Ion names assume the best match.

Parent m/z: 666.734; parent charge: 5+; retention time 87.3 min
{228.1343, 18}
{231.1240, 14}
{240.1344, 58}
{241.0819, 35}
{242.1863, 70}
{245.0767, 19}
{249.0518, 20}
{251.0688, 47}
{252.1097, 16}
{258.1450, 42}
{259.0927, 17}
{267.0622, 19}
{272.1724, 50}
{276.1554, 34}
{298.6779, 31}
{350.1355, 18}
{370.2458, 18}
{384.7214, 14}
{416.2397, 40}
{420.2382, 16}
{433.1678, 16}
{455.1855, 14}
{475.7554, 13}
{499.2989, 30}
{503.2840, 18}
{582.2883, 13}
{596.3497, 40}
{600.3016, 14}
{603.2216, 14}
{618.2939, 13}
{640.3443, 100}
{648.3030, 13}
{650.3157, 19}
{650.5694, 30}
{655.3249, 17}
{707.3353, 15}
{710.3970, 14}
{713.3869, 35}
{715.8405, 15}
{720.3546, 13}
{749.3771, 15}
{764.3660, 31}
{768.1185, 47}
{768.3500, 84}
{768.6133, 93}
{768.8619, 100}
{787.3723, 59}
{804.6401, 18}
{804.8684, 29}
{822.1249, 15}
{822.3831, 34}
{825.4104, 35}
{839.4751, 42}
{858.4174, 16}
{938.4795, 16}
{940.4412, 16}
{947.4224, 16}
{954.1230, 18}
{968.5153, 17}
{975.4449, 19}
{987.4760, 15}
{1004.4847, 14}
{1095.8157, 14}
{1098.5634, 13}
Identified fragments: 276.16 is y2 +EK; 503.28 is y4 +NL; 640.34 is y5 +H; 384.72 is y6++ +K; 839.48 is y7 +A; 420.24 is y7++; 968.52 is y8 +E; 954.12 is y23+++; 618.29 is y25^5 +QV; 242.19 is b2 +LK; 370.25 is b3 +Q; 713.39 is b6 +VED; 258.15 is y2-H2O; 475.76 is y8-H2O++; 825.41 is b7-NH3
Assignment: LKQVEDEKNSFREQLEEEEEAKHNLEK via the M+1 peak
Confidence: 90%
Modifications: none | Formula: C141H226N40O53 | Matched intensity: 27% | Backbone bonds with an ion: 10 of 26 | Organism: Homo sapiens | Neutral mass: 3328.634 Da (M+1 peak)

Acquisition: Sample species: Homo sapiens. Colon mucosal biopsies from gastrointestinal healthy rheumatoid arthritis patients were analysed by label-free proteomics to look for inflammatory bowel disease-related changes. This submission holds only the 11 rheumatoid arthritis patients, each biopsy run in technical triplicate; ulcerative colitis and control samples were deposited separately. Experimental condition: material: colon mucosa biopsy; clinical group: rheumatoid arthritis, gastrointestinal healthy; method: label-free LC-MS/MS, Q Exactive Plus, positive DDA. Enzyme: trypsin. The data were collected using HCD fragmentation.